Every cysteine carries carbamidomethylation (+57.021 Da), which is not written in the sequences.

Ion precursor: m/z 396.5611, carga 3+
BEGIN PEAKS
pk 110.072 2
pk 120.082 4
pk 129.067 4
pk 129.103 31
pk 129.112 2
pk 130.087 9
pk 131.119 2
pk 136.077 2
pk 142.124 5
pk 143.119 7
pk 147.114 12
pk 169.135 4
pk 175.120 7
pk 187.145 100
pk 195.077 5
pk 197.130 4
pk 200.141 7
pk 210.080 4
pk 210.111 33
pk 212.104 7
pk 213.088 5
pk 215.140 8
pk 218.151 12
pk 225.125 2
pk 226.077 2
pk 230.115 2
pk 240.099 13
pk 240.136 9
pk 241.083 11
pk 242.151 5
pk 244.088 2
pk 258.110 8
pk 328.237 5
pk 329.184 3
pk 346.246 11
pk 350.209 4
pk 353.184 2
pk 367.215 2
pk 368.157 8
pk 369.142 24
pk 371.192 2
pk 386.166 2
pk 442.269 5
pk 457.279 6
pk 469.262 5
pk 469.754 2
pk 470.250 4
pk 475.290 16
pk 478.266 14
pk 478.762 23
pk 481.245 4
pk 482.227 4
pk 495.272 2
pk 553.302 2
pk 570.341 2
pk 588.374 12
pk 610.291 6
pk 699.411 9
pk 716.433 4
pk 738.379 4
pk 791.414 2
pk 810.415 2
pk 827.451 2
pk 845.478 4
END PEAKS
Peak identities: a2 187.15; y1-H2O 129.10; y8-NH3++ 478.76; y4 475.29; y8-H2O++ 478.27; QE-H2O internal 240.10; y2 218.15; y5 588.37; y1 147.11; y3 346.25; y6-NH3 699.41; y1-NH3 130.09; b2 215.14; QEQ-H2O internal 368.16; QE internal 258.11; y2-H2O 200.14; y4-H2O 457.28; LEKA internal 442.27; y3-H2O 328.24; LQ internal 242.15; b2-H2O 197.13; y6 716.43; y6-NH3++ 350.21; y7 845.48; EKA internal 329.18; QE-CO internal 230.12; LQE-H2O internal 353.18; LQE internal 371.19; QEQ internal 386.17
Peptide: TLQEQLEKAK, probability 99%
Modifications: none
Formula: C51H90N14O18
Calculated monoisotopic mass: 1186.6558 Da
Explained intensity: 65%
Bond coverage: 8 of 9
Protein: Pinin (PNN, Q9H307)
Protein positions: 7-16
Taxon: Homo sapiens
Measured neutral mass: 1186.661 Da
Stretches of unproven order: T1-L2

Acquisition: The sample comes from Homo sapiens. The peptides come from proteins digested with trypsin. Spectra were acquired by HCD fragmentation.